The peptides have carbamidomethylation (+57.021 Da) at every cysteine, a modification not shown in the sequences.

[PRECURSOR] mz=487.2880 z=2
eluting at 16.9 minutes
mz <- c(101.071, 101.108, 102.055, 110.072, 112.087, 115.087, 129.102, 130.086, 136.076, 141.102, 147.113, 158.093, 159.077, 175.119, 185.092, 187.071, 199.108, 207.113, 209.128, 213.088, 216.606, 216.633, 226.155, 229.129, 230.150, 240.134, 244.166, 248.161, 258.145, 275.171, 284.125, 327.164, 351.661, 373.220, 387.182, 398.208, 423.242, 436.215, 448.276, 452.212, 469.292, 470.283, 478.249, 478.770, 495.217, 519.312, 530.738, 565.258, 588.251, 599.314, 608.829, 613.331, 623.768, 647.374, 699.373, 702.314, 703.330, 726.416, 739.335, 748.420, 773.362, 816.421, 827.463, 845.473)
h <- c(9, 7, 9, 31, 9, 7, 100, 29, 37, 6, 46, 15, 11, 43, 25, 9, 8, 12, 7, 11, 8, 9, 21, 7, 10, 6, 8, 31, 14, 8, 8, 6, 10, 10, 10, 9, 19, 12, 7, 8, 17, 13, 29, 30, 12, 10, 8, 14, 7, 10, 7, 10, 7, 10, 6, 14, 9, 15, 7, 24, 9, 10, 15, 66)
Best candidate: KPTQASITK
Estimated probability: 99%
Could also be: nothing close
Modified residues: none | Calculated mass: 972.5604 Da | Cleavages seen: 8 of 8 | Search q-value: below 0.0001 | Protein: Syntaxin-binding protein 6 (STXBP6, Q8NFX7) | Precursor neutral mass: 972.561 Da
Assignments: 101.071 -> Q immonium | 101.108 -> a1 | 129.102 -> y1-H2O | 130.086 -> y1-NH3 | 147.113 -> y1 | 209.128 -> b2-NH3 | 226.155 -> b2 | 230.150 -> y2-H2O | 248.161 -> y2 | 327.164 -> internal PTQ | 423.242 -> y8 2+ | 448.276 -> y4 | 478.770 -> precursor-NH3 2+ | 519.312 -> y5 | 613.331 -> b6 | 647.374 -> y6 | 726.416 -> b7 | 748.420 -> y7 | 827.463 -> b8 | 845.473 -> y8

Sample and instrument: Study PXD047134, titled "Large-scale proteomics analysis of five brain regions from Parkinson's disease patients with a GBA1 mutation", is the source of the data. The biological material was derived from Homo sapiens. Experimental condition: material: brain tissue; clinical group: idiopathic Parkinson's disease. The digesting enzyme was trypsin. Recorded with HCD fragmentation (instrument: Q Exactive HF).